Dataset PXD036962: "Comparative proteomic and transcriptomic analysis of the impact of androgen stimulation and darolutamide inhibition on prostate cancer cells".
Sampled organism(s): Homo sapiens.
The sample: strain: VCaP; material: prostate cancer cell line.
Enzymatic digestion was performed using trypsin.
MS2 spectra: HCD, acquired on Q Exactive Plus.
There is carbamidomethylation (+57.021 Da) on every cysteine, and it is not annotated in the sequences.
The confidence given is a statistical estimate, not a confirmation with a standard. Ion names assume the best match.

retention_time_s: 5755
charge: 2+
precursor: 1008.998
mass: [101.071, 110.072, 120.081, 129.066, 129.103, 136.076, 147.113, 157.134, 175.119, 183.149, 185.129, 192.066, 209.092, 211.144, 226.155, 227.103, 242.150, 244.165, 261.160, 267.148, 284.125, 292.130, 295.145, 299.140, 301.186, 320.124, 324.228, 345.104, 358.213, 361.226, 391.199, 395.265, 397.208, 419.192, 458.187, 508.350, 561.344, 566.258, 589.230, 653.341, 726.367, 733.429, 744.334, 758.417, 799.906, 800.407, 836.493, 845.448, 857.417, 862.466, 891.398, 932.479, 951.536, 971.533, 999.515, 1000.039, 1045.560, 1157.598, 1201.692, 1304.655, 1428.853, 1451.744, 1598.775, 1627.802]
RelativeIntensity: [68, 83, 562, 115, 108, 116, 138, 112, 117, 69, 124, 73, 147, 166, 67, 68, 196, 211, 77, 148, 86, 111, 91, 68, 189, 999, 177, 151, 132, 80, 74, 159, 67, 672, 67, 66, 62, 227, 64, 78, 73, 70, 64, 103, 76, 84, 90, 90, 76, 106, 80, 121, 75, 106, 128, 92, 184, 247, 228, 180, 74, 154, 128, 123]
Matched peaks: 147.113 -> y1 +K | 244.165 -> y2 +P | 301.186 -> y3 +G | 561.344 -> y5 +FL | 733.429 -> y7 +TA | 862.466 -> y8 +E | 999.515 -> y9 +H | 1157.598 -> y11 +GT | 1304.655 -> y12 +F | 1451.744 -> y13 +F | 726.367 -> y13^2+ | 1598.775 -> y14 +F | 799.906 -> y14^2+ | 192.066 -> b1 +(fo)-Y | 320.124 -> b2 +Q | 419.192 -> b3 +V | 566.258 -> b4 +F | 129.103 -> y1-18 | 226.155 -> y2-18 | 845.448 -> y8-17 | 292.130 -> a2 | 391.199 -> a3 | 261.160 -> internal-FL | 267.148 -> internal-FF-28 | 295.145 -> internal-FF | 101.071 -> imm. Q | 110.072 -> imm. H | 120.081 -> imm. F | 136.076 -> imm. Y | 800.407 -> y14^2+ iso1
Proposed peptide: (fo)-YQVFFFGTHETAFLGPK
Certainty: good, 90%
PTMs: formylation on the N-terminus
Chemical formula: C99H133N21O25
Calculated mass: 2015.9781 Da
Matched intensity: 59%
Cleavages seen: 13 of 16
Protein: Hepatoma-derived growth factor (HDGF, P51858)
Position in protein: 45-61
Organism: Homo sapiens
Measured neutral mass: 2015.981 Da
Residues whose order the peaks leave open: G7-T8, T11-A12, F13-L14